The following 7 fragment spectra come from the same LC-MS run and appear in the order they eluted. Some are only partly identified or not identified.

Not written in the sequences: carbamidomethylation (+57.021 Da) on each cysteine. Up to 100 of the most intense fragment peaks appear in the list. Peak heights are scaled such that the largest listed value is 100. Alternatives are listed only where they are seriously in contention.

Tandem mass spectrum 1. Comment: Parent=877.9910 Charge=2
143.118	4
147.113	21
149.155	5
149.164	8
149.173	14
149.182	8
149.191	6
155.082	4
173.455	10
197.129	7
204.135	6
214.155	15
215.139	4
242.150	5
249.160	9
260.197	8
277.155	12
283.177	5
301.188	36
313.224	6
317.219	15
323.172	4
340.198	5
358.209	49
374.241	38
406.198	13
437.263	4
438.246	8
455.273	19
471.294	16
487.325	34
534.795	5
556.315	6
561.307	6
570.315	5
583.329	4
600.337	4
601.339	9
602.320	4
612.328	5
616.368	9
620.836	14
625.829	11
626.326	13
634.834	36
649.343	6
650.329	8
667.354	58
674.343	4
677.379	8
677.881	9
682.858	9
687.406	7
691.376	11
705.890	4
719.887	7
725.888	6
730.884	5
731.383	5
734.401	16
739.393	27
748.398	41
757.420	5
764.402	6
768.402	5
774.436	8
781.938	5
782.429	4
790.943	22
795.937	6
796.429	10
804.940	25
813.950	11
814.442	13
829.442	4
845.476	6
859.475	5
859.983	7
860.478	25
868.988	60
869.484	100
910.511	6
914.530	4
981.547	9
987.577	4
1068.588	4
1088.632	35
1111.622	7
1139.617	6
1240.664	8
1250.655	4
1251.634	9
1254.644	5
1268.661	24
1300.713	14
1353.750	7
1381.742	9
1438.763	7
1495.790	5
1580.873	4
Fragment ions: y1 +K at 147.113, y2 +I at 260.197, y3 +G at 317.219, y4 +G at 374.241, y5 +L at 487.325, y6 +E at 616.368, y7 +A at 687.406, y8 +S at 774.436, y9 +A at 845.476, y10 +K[+14.0157] at 987.577, y11 +T at 1088.632, y13 +PD at 1300.713, y15²⁺ +GR at 757.420, b2 +QI at 242.150, b4 +GR at 455.273, b6 +PD at 667.354, b7 +T at 768.402, b8 +K[+14.0157] at 910.511, b9 +A at 981.547, b10 +S at 1068.588, b10²⁺ at 534.795, b11 +A at 1139.617, b11²⁺ at 570.315, b12 +E at 1268.661, b12²⁺ at 634.834, b13 +L at 1381.742, b13²⁺ at 691.376, b14 +G at 1438.763, b14²⁺ at 719.887, b15 +G at 1495.790, b15²⁺ at 748.398, b16²⁺ +I at 804.940, b4-H2O at 437.263, b4-NH3 at 438.246, b6-H2O at 649.343, b6-NH3 at 650.329, b11-H2O²⁺ at 561.307, b12-H2O at 1250.655, b12-NH3 at 1251.634, b12-H2O²⁺ at 625.829, b12-NH3²⁺ at 626.326, b13-NH3²⁺ at 682.858, b15-H2O²⁺ at 739.393, b16-H2O²⁺ at 795.937, b16-NH3²⁺ at 796.429, a2 at 214.155, a11 at 1111.622, a12 at 1240.664, a13 at 1353.750, p-H2O²⁺ at 868.988, p-NH3²⁺ at 869.484, int. K[+14.0157]AS-H2O at 283.177, int. K[+14.0157]AS at 301.188
Candidates:
1) QIGRPDTK[+14.0157]ASAELGGIK (confidence 90%)
Order not fixed by the main ion series: Q1-I2, G3-R4, P5-D6

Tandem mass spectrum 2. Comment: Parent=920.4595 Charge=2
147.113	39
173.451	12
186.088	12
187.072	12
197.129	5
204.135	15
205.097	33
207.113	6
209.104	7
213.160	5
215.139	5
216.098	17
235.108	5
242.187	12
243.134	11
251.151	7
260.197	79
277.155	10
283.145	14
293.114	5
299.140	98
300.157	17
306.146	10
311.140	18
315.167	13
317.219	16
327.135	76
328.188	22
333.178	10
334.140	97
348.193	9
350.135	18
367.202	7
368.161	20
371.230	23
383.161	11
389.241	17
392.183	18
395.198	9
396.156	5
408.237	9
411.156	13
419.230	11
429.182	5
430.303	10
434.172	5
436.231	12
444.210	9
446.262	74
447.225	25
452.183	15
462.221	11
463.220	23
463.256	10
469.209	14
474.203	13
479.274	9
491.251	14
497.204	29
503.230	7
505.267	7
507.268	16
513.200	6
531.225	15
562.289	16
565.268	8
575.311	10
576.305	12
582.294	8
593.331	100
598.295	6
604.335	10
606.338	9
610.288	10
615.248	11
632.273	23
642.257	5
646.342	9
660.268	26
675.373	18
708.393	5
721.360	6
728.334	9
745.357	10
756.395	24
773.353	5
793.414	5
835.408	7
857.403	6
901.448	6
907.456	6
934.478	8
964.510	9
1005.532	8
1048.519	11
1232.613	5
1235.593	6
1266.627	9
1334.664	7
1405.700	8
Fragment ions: y1 +K at 147.113, y2 +I at 260.197, y7 at 857.403, y10 +VYL at 1232.613, b2 +NT at 216.098, y2-H2O at 242.187
Candidates:
1) NTAYGVVYLHESEDIK picked at isotope +2 (confidence 40%)

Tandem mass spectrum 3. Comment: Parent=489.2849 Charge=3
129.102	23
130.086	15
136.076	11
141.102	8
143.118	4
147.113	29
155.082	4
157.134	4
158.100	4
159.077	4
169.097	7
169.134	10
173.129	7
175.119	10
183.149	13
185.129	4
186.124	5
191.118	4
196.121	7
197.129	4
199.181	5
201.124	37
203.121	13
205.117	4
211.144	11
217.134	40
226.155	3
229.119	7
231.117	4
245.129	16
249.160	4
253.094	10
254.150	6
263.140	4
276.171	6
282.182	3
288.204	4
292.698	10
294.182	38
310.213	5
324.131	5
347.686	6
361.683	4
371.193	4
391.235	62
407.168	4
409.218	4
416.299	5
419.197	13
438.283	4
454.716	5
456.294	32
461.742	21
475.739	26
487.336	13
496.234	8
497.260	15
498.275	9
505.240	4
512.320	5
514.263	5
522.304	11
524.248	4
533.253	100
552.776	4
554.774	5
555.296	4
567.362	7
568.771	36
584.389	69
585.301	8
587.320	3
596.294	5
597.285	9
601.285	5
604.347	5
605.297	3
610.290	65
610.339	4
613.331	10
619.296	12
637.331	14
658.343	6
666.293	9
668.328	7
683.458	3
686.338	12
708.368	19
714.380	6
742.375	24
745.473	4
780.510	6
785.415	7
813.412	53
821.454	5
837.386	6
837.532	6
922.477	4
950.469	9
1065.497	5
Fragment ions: y1 +K at 147.113, y3 +IR at 416.299, y4 +A at 487.336, y5 +P at 584.389, y5²⁺ at 292.698, y6 +V at 683.458, y7 +P at 780.510, y8 +G at 837.532, b2 +PL at 211.144, b3 +V at 310.213, b5 +MG at 498.275, b7 +MG at 686.338, y1-H2O at 129.102, y1-NH3 at 130.086, y5-NH3 at 567.362, b7-H2O at 668.328, a2 at 183.149, a7 at 658.343
Candidates:
1) PLVMGMGPVPAIRK (confidence 99%)
Specificity: one end was not made by the enzyme; Order not fixed by the main ion series: P1-L2, M4-G5, I12-R13

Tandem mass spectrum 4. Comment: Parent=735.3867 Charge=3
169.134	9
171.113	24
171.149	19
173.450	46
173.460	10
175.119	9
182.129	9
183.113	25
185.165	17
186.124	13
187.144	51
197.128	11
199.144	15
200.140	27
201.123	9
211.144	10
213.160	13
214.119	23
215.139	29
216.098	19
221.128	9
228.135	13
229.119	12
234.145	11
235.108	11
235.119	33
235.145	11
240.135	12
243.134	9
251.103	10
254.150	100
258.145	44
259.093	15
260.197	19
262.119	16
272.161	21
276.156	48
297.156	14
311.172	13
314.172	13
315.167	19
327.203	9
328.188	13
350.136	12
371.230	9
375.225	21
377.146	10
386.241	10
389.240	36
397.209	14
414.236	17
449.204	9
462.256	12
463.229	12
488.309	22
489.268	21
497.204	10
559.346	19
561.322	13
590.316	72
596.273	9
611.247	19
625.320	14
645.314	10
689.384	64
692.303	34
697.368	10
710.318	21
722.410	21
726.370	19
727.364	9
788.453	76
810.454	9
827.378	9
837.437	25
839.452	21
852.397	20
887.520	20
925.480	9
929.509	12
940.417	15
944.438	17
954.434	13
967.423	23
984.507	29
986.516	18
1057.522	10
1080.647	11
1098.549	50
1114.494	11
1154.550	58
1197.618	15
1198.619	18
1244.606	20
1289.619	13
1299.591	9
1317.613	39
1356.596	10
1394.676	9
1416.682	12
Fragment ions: y2 +EK at 276.156, y3 +V at 375.225, y4 +N at 489.268, y5 +T at 590.316, y6 +V at 689.384, y7 +V at 788.453, y8 +V at 887.520, y13 at 1394.676, b2 +LT at 215.139, b6 at 697.368, b7 +I at 810.454, b8 +D at 925.480, b11 +GGD at 1154.550, b12 +Y at 1317.613, b13 +V at 1416.682, y2-H2O at 258.145, b2-H2O at 197.128, a2 at 187.144, a12 at 1289.619, int. VTN-H2O at 297.156, int. VTN at 315.167, int. VVTN at 414.236, int. PHID at 463.229
Candidates:
1) LTFTPHIDGGDYVVVTNVEK (confidence 45%)
2) ITFTPHIDGGDYVVVTNVEK (confidence 45%)

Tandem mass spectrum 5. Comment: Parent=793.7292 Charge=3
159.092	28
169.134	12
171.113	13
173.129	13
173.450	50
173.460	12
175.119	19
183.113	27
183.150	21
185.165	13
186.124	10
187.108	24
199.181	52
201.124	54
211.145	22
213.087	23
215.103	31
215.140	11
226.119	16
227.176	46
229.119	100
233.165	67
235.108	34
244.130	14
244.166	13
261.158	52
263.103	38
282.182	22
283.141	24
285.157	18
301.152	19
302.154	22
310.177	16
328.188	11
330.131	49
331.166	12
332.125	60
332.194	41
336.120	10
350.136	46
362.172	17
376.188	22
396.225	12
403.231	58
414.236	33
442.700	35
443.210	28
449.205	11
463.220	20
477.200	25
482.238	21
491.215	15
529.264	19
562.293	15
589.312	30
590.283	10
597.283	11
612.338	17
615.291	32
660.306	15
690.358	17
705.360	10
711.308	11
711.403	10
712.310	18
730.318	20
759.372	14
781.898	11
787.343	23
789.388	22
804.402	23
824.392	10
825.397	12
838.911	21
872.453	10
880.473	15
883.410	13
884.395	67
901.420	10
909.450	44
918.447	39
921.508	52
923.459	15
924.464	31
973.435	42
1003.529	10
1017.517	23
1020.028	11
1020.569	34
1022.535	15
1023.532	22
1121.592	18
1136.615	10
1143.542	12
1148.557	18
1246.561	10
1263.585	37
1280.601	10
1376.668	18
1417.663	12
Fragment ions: y2 +NK at 261.158, y3 +A at 332.194, y4 +A at 403.231, y5 +W at 589.312, y6 +T at 690.358, y7 +N at 804.402, y8 +N at 918.447, y9 +V at 1017.517, y10 +M at 1148.557, y11 +D at 1263.585, y12 +I at 1376.668, y15²⁺ +N[+0.9840]GK at 838.911, b2 +ID at 229.119, b3 +V at 328.188, b4 +D at 443.210, b5 +F at 590.283, y2-NH3 at 244.130, y8-NH3 at 901.420, y11-NH3 at 1246.561, b3-H2O at 310.177, a2 at 201.124, a5 at 562.293, int. N[+0.9840]GK at 301.152, int. DVD at 330.131, int. VDF at 362.172, int. DFI at 376.188, int. IN[+0.9840]GK at 414.236, int. DVDF at 477.200, int. DFIN[+0.9840] at 491.215, immonium W at 159.092
Candidates:
1) IDVDFIN[+0.9840]GKIDMVNNTWAANK (confidence 90%)
Order not fixed by the main ion series: I1-D2, N7-K9, N20-K21

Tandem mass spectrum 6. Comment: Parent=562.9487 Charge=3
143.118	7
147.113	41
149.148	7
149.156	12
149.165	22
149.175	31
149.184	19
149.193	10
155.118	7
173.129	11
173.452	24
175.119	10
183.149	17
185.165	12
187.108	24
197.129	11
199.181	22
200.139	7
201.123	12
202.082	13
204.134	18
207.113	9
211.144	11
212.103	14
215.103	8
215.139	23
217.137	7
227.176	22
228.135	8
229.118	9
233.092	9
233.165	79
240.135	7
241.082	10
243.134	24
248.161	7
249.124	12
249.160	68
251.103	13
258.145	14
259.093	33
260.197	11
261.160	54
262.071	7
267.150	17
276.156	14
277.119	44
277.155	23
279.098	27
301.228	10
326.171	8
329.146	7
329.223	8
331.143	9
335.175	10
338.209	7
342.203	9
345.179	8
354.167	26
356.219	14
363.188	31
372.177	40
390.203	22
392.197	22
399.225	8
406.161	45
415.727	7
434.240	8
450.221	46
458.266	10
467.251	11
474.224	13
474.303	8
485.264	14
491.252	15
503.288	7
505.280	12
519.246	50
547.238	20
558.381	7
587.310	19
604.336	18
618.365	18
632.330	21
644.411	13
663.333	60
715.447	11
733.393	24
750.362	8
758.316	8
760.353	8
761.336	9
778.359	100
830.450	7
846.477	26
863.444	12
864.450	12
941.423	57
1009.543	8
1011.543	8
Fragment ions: y1 +K at 147.113, y2 +E at 276.156, y3 +S at 363.188, y4 +S at 450.221, y6 +VN at 663.333, y7 +D at 778.359, y8 +Y at 941.423, b2 +LF at 261.160, b3 +E at 390.203, b4 +E at 519.246, b5 +L at 632.330, y2-H2O at 258.145, y3-H2O at 345.179, y5-NH3 at 547.238, y7-H2O at 760.353, y7-NH3 at 761.336, a2 at 233.165, a4 at 491.252, a5 at 604.336, int. DVN at 329.146, int. ELL-H2O at 338.209, int. EEL-H2O at 354.167, int. ELL at 356.219, int. EEL at 372.177, int. FEE at 406.161, int. EELL at 485.264
Candidates:
1) LFEELLYDVNSSEK picked at isotope +1 (confidence 99%)
Order not fixed by the main ion series: L1-F2, V9-N10

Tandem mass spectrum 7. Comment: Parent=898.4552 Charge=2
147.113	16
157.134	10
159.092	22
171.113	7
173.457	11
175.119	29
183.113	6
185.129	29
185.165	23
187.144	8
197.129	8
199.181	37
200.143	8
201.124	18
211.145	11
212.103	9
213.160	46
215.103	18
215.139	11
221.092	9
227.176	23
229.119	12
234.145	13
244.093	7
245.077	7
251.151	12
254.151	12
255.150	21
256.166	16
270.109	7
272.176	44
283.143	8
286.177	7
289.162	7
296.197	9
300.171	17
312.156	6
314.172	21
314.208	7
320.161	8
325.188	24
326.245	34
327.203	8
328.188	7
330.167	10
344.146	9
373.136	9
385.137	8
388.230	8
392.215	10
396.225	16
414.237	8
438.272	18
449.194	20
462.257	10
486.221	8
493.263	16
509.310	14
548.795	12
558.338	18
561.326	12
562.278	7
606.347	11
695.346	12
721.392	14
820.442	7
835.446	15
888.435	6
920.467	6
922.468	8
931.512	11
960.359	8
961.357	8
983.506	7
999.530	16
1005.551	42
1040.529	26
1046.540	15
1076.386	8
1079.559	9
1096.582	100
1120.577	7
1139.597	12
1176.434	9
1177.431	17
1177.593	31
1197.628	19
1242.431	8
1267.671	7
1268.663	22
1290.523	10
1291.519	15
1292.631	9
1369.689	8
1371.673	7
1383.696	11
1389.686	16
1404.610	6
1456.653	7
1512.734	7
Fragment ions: y1 +K at 147.113, y2 +S at 234.145, y4 +DL at 462.257, y5 +V at 561.326, y8 +EQI at 931.512, y9 +N[+0.9840] at 1046.540, b2 +WL at 300.171, a2 at 272.176, immonium W at 159.092
Candidates:
1) WLYGVMN[+0.9840]EQIVDLSK (confidence 90%)
Order not fixed by the main ion series: W1-L2, Y3-M6, E8-I10, D12-L13

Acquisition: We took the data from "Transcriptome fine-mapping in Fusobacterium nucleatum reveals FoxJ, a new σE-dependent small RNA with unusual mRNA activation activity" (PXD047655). Sample origin: Fusobacterium nucleatum subsp. nucleatum ATCC 23726. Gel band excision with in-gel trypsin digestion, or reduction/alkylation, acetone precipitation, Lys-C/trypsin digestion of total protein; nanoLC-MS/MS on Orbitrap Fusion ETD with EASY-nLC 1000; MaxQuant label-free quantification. Recorded for this sample: strain: ATCC 23726; material: cells; genome: NZ_CP028109.1. Digestion enzyme: trypsin. The fragmentation method was HCD, and the measurements were made on Orbitrap Fusion.